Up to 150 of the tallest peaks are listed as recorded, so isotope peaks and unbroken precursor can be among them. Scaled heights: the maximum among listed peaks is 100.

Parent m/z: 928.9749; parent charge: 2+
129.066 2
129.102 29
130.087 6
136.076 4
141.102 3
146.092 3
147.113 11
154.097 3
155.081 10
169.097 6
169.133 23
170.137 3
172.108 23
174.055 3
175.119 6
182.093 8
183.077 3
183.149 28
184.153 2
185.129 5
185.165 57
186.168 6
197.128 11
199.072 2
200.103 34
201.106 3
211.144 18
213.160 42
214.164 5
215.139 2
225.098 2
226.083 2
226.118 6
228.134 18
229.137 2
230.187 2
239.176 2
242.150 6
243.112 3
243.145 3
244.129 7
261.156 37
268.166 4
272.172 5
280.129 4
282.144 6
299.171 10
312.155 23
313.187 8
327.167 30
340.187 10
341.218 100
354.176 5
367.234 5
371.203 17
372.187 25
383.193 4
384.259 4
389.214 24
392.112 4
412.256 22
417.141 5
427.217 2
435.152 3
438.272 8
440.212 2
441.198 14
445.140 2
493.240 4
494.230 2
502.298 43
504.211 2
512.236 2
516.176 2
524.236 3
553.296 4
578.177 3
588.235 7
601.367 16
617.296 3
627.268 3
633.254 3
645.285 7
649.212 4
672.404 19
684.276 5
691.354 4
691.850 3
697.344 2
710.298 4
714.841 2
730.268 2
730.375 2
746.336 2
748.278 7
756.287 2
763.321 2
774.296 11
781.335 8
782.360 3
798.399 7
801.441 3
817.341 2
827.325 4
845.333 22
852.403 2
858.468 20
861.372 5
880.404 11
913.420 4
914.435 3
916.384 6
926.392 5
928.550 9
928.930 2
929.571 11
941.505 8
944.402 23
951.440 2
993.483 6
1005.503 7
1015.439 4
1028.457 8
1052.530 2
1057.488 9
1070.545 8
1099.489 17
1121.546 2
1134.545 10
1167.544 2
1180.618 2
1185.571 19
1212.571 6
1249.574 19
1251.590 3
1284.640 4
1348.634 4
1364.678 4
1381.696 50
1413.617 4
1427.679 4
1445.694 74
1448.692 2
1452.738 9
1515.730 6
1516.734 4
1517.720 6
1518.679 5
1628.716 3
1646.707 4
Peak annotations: 147.113 y1 | 261.156 y2 | 389.214 y3 | 502.298 y4 | 601.367 y5 | 672.404 y6 | 801.441 y7 | 858.468 y8 | 1005.503 y9 | 1134.545 y10 | 1249.574 y11 | 1348.634 y12 | 1445.694 y13 | 213.160 b2 | 341.218 b3 | 412.256 b4 | 129.102 y1-H2O | 130.087 y1-NH3 | 243.145 y2-H2O | 244.129 y2-NH3 | 371.203 y3-H2O | 372.187 y3-NH3 | 941.505 y9-CH4SO | 1070.545 y10-CH4SO | 1185.571 y11-CH4SO | 1284.640 y12-CH4SO | 1381.696 y13-CH4SO | 1427.679 y13-H2O | 714.841 y13-NH3²⁺ | 1452.738 y14-CH4SO | 1121.546 b11-CH4SO | 1167.544 b11-H2O | 185.165 a2 | 384.259 a4 | 141.102 internal AP-CO | 169.097 internal AP | 169.133 internal PV-CO | 172.108 internal QA-CO | 197.128 internal PV | 200.103 internal QA | 228.134 internal VQ | 242.150 internal IQ | 268.166 internal APV | 299.171 internal VQA | 312.155 internal PVD | 383.193 internal APVD | 392.112 internal DEM[+15.9949] | 441.198 internal PVDE | 588.235 internal PVDEM[+15.9949] | 170.137 internal PV-CO+i | 186.168 a2+i | 201.106 internal QA+i | 214.164 b2+i | 229.137 internal VQ+i
Candidates: {"LVQAPVDEM[+15.9949]GEAVIQNK": "99%"}
Formula: C79H133N21O28S | Calculated monoisotopic mass: 1855.9350 Da | Bond coverage: 15 of 16 | Neutral mass: 1855.935 Da | Order not shown by the fragments: L1-V2

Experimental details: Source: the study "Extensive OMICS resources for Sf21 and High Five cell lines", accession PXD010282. Species in the dataset: Spodoptera frugiperda and Trichoplusia ni. Sample details: strain: Sf21; material: cells; extract: tryptic peptides, high pH reversed-phase prefractionated; method: MaxQuant Andromeda peak list, HCD FTMS. Proteins were proteolysed with trypsin. Fragments with a clear isotope pattern were recalculated as singly charged ions.